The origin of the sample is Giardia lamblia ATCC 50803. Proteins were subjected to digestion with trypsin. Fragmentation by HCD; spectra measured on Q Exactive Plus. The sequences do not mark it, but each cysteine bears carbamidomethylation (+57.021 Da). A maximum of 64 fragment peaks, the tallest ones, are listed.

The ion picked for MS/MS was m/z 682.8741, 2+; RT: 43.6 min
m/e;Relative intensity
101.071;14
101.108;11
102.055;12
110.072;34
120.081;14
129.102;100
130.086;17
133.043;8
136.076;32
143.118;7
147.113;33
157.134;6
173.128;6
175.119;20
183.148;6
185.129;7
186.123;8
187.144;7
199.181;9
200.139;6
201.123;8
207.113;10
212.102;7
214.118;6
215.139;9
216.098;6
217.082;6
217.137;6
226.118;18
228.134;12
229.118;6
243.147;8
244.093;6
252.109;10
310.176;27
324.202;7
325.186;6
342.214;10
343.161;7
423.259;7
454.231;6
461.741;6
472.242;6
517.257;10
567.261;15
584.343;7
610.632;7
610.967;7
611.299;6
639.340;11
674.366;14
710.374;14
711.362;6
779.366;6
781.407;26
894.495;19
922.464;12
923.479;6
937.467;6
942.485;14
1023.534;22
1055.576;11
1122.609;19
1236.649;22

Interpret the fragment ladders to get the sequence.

The precursor, m/z 682.8741 with charge state 2+, has neutral mass 1363.734 Da.

y-ion series, C-terminus onward, starting at 19.018 (water plus a proton):
y1 147.113: +128.095 = K
y2 310.176: +163.063 = Y
y3 423.259: +113.083 = L/I
y5 639.340: +216.081 = possibly D + T, or E + S (order not shown)
y6 710.374: +71.034 = A
y7 781.407: +71.033 = A
y8 894.495: +113.088 = L/I
y9 1023.534: +129.039 = E
y10 1122.609: +99.075 = V
y11 1236.649: +114.040 = N
Delta (MH+ - last y): 128.09 = K

We read the b series from the N-terminus, starting from a proton (1.007):
b2 243.147: +242.140 = possibly E + L/I, or K + N (order not shown)
b3 342.214: +99.067 = V
b5 584.343: +242.129 = possibly E + L/I, or K + N (order not shown)
b? 942.485: +358.142 = an unresolved gap
b? 1055.576: +113.091 = L/I
From the final b ion to the whole peptide (MH+ minus water): 291.15 = possibly K + Y (order not shown)

So far the sequence reads KNVELAA<gap 216.081>LYK, with masses in place of the unread parts. Any L could be I.

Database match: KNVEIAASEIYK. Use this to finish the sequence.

216.081: SE, 216.075 by calculation
Whole peptide: calculated 1363.735 Da, measured 1363.734.

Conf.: confident
Ions assigned: y1-18 = 129.10, y1 = 147.11, immonium Y = 136.08, y2 = 310.18, y7 = 781.41, y11 = 1236.65, y9 = 1023.53, y10 = 1122.61, y8 = 894.50, b2-17 = 226.12, y1-17 = 130.09, parent-17^2 = 674.37, b9 = 942.49, y6 = 710.37, immonium E = 102.06, a1 = 101.11, b10 = 1055.58, y5 = 639.34, b3 = 342.21, internal NV-28 = 186.12, internal VE-28 = 201.12, b2 = 243.15, y3 = 423.26, internal NVE = 343.16, internal IA = 185.13, b5 = 584.34, b3-18 = 324.20, b3-17 = 325.19, b4-17 = 454.23, internal NV = 214.12, internal VE = 229.12, internal SE = 217.08, internal IA-28 = 157.13